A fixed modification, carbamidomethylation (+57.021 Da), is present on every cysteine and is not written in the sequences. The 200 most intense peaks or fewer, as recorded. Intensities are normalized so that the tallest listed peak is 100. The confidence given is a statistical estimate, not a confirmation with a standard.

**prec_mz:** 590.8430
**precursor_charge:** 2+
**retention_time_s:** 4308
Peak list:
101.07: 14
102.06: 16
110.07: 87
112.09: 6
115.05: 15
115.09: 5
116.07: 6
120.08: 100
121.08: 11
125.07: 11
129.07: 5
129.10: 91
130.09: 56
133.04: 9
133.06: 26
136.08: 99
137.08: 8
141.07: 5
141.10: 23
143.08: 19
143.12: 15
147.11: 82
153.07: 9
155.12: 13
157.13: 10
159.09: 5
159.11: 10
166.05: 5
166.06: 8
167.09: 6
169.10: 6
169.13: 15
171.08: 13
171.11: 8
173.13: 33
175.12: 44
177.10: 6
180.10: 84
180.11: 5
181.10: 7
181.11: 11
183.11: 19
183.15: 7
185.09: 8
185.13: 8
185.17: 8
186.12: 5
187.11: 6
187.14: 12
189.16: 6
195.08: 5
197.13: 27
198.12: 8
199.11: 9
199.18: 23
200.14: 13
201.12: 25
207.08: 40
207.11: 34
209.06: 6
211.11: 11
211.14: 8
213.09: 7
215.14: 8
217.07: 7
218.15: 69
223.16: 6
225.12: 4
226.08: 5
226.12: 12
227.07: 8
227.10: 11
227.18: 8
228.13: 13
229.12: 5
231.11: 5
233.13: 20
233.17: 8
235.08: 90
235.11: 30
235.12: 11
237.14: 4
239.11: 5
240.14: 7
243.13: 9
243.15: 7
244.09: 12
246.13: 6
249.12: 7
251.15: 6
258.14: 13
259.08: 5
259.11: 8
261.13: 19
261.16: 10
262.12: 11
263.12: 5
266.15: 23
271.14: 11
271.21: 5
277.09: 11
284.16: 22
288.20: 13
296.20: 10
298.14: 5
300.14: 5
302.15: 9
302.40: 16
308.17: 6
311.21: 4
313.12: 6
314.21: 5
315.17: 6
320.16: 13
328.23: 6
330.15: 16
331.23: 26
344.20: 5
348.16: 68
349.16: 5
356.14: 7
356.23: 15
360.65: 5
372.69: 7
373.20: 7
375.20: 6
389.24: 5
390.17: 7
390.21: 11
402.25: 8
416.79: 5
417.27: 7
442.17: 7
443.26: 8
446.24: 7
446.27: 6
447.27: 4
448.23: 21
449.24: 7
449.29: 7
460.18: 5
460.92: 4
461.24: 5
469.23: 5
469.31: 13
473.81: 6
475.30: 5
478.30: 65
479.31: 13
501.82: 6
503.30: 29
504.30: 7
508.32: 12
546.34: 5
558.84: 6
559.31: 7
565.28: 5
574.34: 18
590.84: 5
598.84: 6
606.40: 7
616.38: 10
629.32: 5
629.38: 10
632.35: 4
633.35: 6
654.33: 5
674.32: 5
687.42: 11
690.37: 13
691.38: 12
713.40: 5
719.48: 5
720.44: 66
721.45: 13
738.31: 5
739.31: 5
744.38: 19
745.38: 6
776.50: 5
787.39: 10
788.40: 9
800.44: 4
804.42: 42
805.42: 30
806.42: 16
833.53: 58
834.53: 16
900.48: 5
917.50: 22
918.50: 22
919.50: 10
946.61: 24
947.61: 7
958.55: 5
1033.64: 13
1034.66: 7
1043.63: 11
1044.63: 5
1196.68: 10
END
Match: M(+15.99)SLLK(+114.04)FLAK - firm
PTMs: oxidation on M1 and a diglycine remnant of ubiquitin on K5; Chemical formula: C54H93N13O14S; Calculated mass: 1179.6686 Da; Cleavages seen: 8 of 8; Order not shown by the fragments: none
What each peak is:
120.08 imm F
121.08 imm F M+1
129.10 y1-H2O
130.09 y1-NH3
147.11 y1
171.08 b2-CH4SO
200.14 y2-H2O
201.12 y2-NH3
207.08 a2
217.07 b2-H2O
218.15 y2
235.08 b2
284.16 b3-CH4SO
314.21 y3-NH3
320.16 a3
330.15 b3-H2O
331.23 y3
348.16 b3
349.16 b3 M+1
417.27 y6^2
461.24 b4
469.31 int. LLK(+114.04)
473.81 y7^2
478.30 y4
479.31 y4 M+1
503.30 int. LK(+114.04)F
504.30 int. LK(+114.04)F M+1
508.32 y8-H2O^2
558.84 precursor-CH4SO^2
574.34 int. K(+114.04)FLA
616.38 int. LLK(+114.04)F
720.44 y5
721.45 y5 M+1
833.53 y6
834.53 y6 M+1
946.61 y7
947.61 y7 M+1
1033.64 y8

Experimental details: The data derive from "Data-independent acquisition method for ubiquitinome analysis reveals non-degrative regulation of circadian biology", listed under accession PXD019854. Derived from Homo sapiens. Sample details: strain: U2OS; material: cells; treatment: MG132 (proteasome inhibitor); dose: 10 µM; time: 4 h; medium: DMEM with 10% fetal bovine serum; extract: diGly (K-ε-GG) antibody enrichment; fraction: pool P1. The digesting enzyme was trypsin. Instrument: Q Exactive; fragmentation: HCD.